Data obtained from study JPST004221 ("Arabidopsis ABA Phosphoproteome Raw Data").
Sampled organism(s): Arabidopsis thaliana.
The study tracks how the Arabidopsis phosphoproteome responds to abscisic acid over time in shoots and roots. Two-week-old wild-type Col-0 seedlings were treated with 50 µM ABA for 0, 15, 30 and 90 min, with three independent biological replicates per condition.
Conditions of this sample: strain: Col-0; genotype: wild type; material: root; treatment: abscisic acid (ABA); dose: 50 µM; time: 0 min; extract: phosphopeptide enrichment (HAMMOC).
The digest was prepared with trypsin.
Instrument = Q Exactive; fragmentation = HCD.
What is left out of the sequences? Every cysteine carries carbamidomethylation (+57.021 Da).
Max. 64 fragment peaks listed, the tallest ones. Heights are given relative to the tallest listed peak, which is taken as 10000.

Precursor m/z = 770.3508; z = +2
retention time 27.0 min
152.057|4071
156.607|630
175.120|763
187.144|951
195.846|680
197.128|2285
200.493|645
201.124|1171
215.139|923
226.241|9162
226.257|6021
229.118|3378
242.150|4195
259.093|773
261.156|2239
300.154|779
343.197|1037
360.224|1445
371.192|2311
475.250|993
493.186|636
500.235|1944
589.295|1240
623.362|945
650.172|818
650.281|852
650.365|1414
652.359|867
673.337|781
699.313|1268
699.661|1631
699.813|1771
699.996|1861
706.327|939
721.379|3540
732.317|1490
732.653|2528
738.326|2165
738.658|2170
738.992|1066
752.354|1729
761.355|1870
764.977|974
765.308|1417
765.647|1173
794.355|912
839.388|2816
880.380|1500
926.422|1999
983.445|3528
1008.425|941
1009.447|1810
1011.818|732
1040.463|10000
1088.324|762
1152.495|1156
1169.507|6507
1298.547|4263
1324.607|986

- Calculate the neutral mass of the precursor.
  Applying (m/z − 1.00728) × 2 yields 1538.687 Da.

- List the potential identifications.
  AAVEEGGSSYNDVNK, 99%

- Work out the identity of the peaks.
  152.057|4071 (unassigned)
156.607|630 (unassigned)
175.120|763 (unassigned)
187.144|951 (unassigned)
195.846|680 (unassigned)
197.128|2285 (unassigned)
200.493|645 (unassigned)
201.124|1171 (internal-VE-CO)
215.139|923 (unassigned)
226.241|9162 (unassigned)
226.257|6021 (unassigned)
229.118|3378 (internal-VE)
242.150|4195 (b3)
259.093|773 (internal-EE)
261.156|2239 (y2)
300.154|779 (internal-AVE)
343.197|1037 (y3-NH3)
360.224|1445 (y3)
371.192|2311 (b4)
475.250|993 (y4)
493.186|636 (unassigned)
500.235|1944 (b5)
589.295|1240 (y5)
623.362|945 (unassigned)
650.172|818 (unassigned)
650.281|852 (unassigned)
650.365|1414 (unassigned)
652.359|867 (unassigned)
673.337|781 (unassigned)
699.313|1268 (y13^2)
699.661|1631 (unassigned)
699.813|1771 (y13^2 iso1)
699.996|1861 (unassigned)
706.327|939 (unassigned)
721.379|3540 (unassigned)
732.317|1490 (unassigned)
732.653|2528 (unassigned)
738.326|2165 (unassigned)
738.658|2170 (unassigned)
738.992|1066 (unassigned)
752.354|1729 (y6)
761.355|1870 (unassigned)
764.977|974 (unassigned)
765.308|1417 (unassigned)
765.647|1173 (unassigned)
794.355|912 (unassigned)
839.388|2816 (y7)
880.380|1500 (unassigned)
926.422|1999 (y8)
983.445|3528 (y9)
1008.425|941 (unassigned)
1009.447|1810 (unassigned)
1011.818|732 (unassigned)
1040.463|10000 (y10)
1088.324|762 (unassigned)
1152.495|1156 (unassigned)
1169.507|6507 (y11)
1298.547|4263 (y12)
1324.607|986 (unassigned)

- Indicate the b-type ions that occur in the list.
  b3, b4 and b5.